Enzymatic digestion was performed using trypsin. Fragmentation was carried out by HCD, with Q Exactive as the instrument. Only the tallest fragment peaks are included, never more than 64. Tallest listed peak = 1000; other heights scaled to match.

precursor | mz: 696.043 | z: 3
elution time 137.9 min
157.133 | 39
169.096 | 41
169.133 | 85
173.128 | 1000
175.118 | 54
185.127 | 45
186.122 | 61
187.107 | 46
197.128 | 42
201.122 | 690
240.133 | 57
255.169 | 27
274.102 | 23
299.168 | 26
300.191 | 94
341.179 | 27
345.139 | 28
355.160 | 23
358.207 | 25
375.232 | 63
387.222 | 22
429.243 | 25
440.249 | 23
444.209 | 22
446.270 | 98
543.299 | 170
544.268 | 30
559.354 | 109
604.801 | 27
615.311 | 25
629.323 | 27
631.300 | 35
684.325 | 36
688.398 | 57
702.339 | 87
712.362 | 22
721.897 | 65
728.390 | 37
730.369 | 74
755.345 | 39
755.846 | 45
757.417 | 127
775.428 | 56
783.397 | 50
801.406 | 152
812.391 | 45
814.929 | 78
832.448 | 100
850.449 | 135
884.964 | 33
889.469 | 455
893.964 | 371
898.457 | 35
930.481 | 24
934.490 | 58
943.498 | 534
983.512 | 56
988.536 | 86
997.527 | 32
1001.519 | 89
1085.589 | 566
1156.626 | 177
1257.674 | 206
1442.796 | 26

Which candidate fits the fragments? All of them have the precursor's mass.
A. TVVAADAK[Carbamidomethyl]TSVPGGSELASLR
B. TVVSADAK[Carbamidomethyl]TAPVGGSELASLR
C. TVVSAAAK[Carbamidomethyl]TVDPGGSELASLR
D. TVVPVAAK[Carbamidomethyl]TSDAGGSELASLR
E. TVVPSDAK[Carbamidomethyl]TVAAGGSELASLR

Option B.

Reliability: probable, 90%
Labelled peaks: internal LA-CO at 157.133, internal AP at 169.096, internal PV-CO at 169.133, a2 at 173.128, y1 at 175.118, internal LA at 185.127, internal VS at 187.107, internal PV at 197.128, b2 at 201.122, internal SAD at 274.102, b3 at 300.191, internal SADA at 345.139, y3-NH3 at 358.207, y3 at 375.232, b4 at 387.222, y4-NH3 at 429.243, b5-H2O at 440.249, y4 at 446.270, y11²⁺ at 543.299, y5 at 559.354, y6 at 688.398, y14²⁺ at 721.897, y15²⁺ at 757.417, y7 at 775.428, y16²⁺ at 814.929, y8 at 832.448, y17²⁺ at 850.449, y18-H2O²⁺ at 884.964, y9 at 889.469, y18²⁺ at 893.964, b9 at 930.481, y19-H2O²⁺ at 934.490, y19²⁺ at 943.498, b10-H2O at 983.512, y10 at 988.536, b10 at 1001.519, y11 at 1085.589, y12 at 1156.626, y13 at 1257.674, y14 at 1442.796